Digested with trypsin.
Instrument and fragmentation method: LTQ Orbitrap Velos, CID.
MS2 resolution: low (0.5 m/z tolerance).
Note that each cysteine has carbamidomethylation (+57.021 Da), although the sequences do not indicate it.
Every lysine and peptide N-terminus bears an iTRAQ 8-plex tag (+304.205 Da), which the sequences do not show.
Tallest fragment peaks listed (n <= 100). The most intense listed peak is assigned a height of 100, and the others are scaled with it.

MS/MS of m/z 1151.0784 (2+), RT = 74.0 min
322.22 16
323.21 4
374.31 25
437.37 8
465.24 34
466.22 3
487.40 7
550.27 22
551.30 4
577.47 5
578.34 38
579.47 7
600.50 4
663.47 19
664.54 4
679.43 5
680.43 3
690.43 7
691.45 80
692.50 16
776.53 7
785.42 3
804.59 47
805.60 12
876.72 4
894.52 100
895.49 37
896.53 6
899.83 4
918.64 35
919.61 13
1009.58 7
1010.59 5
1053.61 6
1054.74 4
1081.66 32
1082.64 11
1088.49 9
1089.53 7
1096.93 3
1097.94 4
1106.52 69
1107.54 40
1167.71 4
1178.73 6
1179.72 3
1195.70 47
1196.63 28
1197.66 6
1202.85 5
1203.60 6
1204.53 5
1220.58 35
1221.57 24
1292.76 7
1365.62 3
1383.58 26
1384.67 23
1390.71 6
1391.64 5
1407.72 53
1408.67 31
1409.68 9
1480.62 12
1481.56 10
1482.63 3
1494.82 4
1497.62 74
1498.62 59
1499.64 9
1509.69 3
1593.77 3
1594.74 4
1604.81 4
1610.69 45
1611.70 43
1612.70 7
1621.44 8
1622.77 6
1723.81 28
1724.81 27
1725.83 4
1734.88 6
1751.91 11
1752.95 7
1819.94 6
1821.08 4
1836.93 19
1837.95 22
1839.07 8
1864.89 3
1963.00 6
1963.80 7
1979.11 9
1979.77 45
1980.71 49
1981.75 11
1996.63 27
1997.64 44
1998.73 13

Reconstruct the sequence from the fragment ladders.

A neutral mass of 2300.142 Da follows from the precursor at m/z 1151.0784 with charge 2+.

Starting from water plus a proton (19.018), the y series reads from the C-terminus:
y2 322.22: +303.20 = a gap, perhaps F + R, or M(+15.99) + R
y4 550.27: +228.05 = a gap, perhaps D + L/I, or E + V, or M + P, or N + N
y5 679.43: +129.16 = E
y7 894.52: +215.09 = a gap, perhaps N + T, or Q + S
y8 1009.58: +115.06 = D
y9 1106.52: +96.94 = P
y10 1220.58: +114.06 = N
y11 1383.58: +163.00 = Y
y12 1497.62: +114.04 = N
y13 1610.69: +113.07 = L/I
y14 1723.81: +113.12 = L/I
y15 1836.93: +113.12 = L/I
Last y -> MH+ (whole peptide): 464.22 = C(+57.02) with the terminal +304.21

Starting from a proton (1.007), the b series reads from the N-terminus:
b1 465.24: +464.23 = C(+57.02) with the terminal +304.21
b2 578.34: +113.10 = L/I
b3 691.45: +113.11 = L/I
b4 804.59: +113.14 = L/I
b5 918.64: +114.05 = N
b6 1081.66: +163.02 = Y
b7 1195.70: +114.04 = N
b8 1292.76: +97.06 = P
b9 1407.72: +114.96 = D
b10 1494.82: +87.10 = S
b11 1622.77: +127.95 = Q
b12 1751.91: +129.14 = E
b13 1864.89: +112.98 = L/I
Remaining mass between the last b ion and MH+ - H2O: 418.25 = an unresolved gap

Given the precursor mass, the b ion at 1864.89 and the y ion at 322.22 break bonds that are 115.05 apart: D

From these steps alone: CLLLNYNPDSQELD<gap 303.20>. I and L are not distinguished.

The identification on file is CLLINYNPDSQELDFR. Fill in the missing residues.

The gap of 303.20 is FR, calculated 303.170.
The whole peptide comes to 2300.141 Da, against 2300.142 measured.

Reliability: firm, 99%
Peak assignments: y2 322.22; y4 550.27; y5 679.43; y7 894.52; y8 1009.58; y9 1106.52; y10 1220.58; y11 1383.58; y12 1497.62; y13 1610.69; y14 1723.81; y15 1836.93; b1 465.24; b2 578.34; b3 691.45; b4 804.59; b5 918.64; b6 1081.66; b7 1195.70; b8 1292.76; b9 1407.72; b10 1494.82; b11 1622.77; b12 1751.91; b13 1864.89; y9-H2O 1088.49; y10-NH3 1203.60; y11-H2O 1365.62; y12-NH3 1480.62; y13-NH3 1593.77; y15-NH3 1819.94; b7-NH3 1178.73; b9-NH3 1390.71; b11-H2O 1604.81; b12-NH3 1734.88; b14-NH3 1963.00; a3 663.47; a4 776.53; a6 1053.61; a7 1167.71; b1 isotope 466.22; y4 isotope 551.30; b2 isotope 579.47; b4 isotope 805.60; y7 isotope 895.49; b5 isotope 919.61; y8 isotope 1010.59; b6 isotope 1082.64; y9 isotope 1107.54; b7-NH3 isotope 1179.72; b7 isotope 1196.63; y10-NH3 isotope 1204.53; y10 isotope 1221.57; y11 isotope 1384.67; b9-NH3 isotope 1391.64; b9 isotope 1408.67; y12-NH3 isotope 1481.56; y12 isotope 1498.62; y13 isotope 1611.70; y14 isotope 1724.81; b12 isotope 1752.95; y15-NH3 isotope 1821.08; y15 isotope 1837.95